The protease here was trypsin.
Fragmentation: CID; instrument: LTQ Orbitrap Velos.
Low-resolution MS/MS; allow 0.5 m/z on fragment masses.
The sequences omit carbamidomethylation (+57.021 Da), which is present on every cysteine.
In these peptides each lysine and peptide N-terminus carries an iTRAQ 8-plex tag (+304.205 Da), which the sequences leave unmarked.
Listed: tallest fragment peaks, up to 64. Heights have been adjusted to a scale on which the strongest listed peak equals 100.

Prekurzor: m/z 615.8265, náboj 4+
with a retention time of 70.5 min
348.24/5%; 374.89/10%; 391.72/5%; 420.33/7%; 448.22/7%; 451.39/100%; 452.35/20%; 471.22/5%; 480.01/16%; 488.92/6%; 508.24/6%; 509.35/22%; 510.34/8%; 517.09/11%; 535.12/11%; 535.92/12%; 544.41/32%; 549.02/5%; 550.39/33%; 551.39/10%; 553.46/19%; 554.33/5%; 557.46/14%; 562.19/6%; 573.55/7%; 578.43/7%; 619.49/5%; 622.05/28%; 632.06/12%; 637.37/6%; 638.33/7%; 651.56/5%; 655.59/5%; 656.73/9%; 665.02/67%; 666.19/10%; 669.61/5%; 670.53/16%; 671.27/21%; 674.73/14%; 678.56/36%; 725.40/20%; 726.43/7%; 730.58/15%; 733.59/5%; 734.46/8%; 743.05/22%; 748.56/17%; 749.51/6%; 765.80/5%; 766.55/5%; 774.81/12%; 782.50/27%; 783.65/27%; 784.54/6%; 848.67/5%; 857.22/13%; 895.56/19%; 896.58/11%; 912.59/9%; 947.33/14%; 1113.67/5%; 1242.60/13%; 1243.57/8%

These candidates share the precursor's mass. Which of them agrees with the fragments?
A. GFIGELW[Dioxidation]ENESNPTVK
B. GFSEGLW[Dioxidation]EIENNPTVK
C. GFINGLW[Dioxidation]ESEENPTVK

B, sequence GFSEGLW[Dioxidation]EIENNPTVK. The counts of b and y ions that match are 7 for A, 15 for B and 7 for C.

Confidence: 90%
Peak labels: y4^2+ 374.89; y1 451.39; y1 M+1 452.35; y6^2+ 488.92; b2 509.35; b2 M+1 510.34; y2 550.39; y2 M+1 551.39; y7^2+ 553.46; b7^2+ 557.46; b3-18 578.43; b8^2+ 622.05; y3 651.56; y9^2+ 674.73; b9^2+ 678.56; b4 725.40; b4 M+1 726.43; y4-18 730.58; b10^2+ 743.05; y4 748.56; y4 M+1 749.51; b5 782.50; b12^2+ 857.22; b6 895.56; b6 M+1 896.58; b7 1113.67; b8 1242.60; b8 M+1 1243.57